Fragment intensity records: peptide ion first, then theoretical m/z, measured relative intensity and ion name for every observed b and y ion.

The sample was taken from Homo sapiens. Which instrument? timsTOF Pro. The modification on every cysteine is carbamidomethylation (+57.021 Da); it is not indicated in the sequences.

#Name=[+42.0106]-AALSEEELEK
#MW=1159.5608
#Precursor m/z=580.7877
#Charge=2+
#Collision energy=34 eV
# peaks
* m/z 276.155 intensidad 92 = y2
* m/z 389.239 intensidad 98 = y3
* m/z 518.282 intensidad 100 = y4
* m/z 643.293 intensidad 57 = b6
* m/z 772.336 intensidad 81 = b7
* m/z 976.483 intensidad 62 = y8
END

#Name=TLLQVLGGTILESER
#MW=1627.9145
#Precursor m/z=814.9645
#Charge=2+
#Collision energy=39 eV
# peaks
* m/z 304.162 intensidad 52 = y2
* m/z 391.194 intensidad 70 = y3
* m/z 456.282 intensidad 70 = b4
* m/z 520.236 intensidad 35 = y4
* m/z 555.350 intensidad 56 = b5
* m/z 668.434 intensidad 67 = b6
* m/z 746.404 intensidad 8 = y6
* m/z 782.477 intensidad 15 = b8
* m/z 883.525 intensidad 44 = b9
* m/z 904.473 intensidad 37 = y8
* m/z 961.495 intensidad 31 = y9
* m/z 1074.579 intensidad 100 = y10
* m/z 1173.647 intensidad 85 = y11
* m/z 1301.706 intensidad 44 = y12
* m/z 1414.790 intensidad 32 = y13
END

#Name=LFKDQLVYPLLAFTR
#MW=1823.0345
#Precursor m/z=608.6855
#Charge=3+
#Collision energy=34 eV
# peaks
* m/z 276.167 intensidad 50 = y2
* m/z 409.250 intensidad 100 = y7++
* m/z 422.750 intensidad 15 = b7++
* m/z 490.782 intensidad 28 = y8++
* m/z 494.272 intensidad 20 = y4
* m/z 607.356 intensidad 29 = y5
* m/z 632.340 intensidad 28 = b5
* m/z 720.440 intensidad 30 = y6
* m/z 745.424 intensidad 10 = b6
* m/z 817.493 intensidad 45 = y7
* m/z 844.493 intensidad 24 = b7
* m/z 980.556 intensidad 40 = y8
END

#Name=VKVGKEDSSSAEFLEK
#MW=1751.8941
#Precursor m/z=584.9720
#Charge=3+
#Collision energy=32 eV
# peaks
* m/z 327.239 intensidad 35 = b3
* m/z 389.239 intensidad 91 = y3
* m/z 665.350 intensidad 100 = y5
* m/z 682.838 intensidad 42 = b13++
* m/z 685.328 intensidad 55 = y12++
* m/z 713.838 intensidad 60 = y13++
* m/z 736.388 intensidad 45 = y6
* m/z 763.373 intensidad 53 = y14++
* m/z 823.420 intensidad 40 = y7
* m/z 827.420 intensidad 48 = y15++
* m/z 910.452 intensidad 33 = y8
* m/z 997.484 intensidad 15 = y9
* m/z 1017.521 intensidad 8 = b10
END

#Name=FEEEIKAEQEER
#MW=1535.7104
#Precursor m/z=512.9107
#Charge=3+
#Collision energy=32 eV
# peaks
* m/z 433.204 intensidad 93 = y3
* m/z 535.203 intensidad 63 = b4
* m/z 690.305 intensidad 88 = y5
* m/z 695.328 intensidad 51 = y11++
* m/z 761.342 intensidad 100 = y6
* m/z 847.420 intensidad 49 = b7
* m/z 889.437 intensidad 41 = y7
* m/z 1002.521 intensidad 42 = y8
* m/z 1131.564 intensidad 35 = y9
* m/z 1260.607 intensidad 8 = y10
END

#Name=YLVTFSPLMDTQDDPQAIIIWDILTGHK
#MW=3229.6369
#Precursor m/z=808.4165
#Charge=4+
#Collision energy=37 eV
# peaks
* m/z 277.155 intensidad 57 = b2
* m/z 284.172 intensidad 95 = y2
* m/z 442.241 intensidad 39 = y4
* m/z 477.271 intensidad 42 = b4
* m/z 555.325 intensidad 41 = y5
* m/z 690.406 intensidad 69 = y12++
* m/z 711.371 intensidad 63 = b6
* m/z 783.436 intensidad 47 = y7
* m/z 802.962 intensidad 74 = y14++
* m/z 808.424 intensidad 60 = b7
* m/z 969.515 intensidad 19 = y8
* m/z 982.018 intensidad 76 = y17++
* m/z 1032.542 intensidad 57 = y18++
* m/z 1082.599 intensidad 54 = y9
* m/z 1090.055 intensidad 100 = y19++
* m/z 1155.575 intensidad 24 = y20++
* m/z 1195.683 intensidad 95 = y10
* m/z 1268.623 intensidad 21 = b11
* m/z 1379.805 intensidad 69 = y12
END